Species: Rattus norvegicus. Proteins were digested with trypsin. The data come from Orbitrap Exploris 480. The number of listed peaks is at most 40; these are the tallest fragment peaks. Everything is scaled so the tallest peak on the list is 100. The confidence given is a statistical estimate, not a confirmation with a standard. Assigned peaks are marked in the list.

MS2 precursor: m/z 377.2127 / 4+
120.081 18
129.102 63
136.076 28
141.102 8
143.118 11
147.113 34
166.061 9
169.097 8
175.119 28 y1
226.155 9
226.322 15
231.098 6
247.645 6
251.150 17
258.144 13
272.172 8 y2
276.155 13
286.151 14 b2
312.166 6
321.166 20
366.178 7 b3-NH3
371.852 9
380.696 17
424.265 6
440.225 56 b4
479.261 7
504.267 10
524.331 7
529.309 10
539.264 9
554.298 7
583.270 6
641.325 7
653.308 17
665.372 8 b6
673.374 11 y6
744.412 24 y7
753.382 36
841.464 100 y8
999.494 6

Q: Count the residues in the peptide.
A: Residue count: 14.

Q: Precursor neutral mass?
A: 1504.822 Da. Working: subtract the proton mass 1.00728 from the m/z, then multiply by 4.

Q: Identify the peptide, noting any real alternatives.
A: [Acetyl]-SRPGPKPAASSRPR
Posterior probability: 99%
Lower-ranked matches: n/a

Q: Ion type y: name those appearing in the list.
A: y1, y2, y6, y7 and y8.

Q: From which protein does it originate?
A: Calpastatin (Cast, P27321), residues 2 to 15.

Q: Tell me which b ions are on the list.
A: b2, b4 and b6.

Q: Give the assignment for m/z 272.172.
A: Identity of m/z 272.172: y2 - the last 2 residues (PR), charge 1+.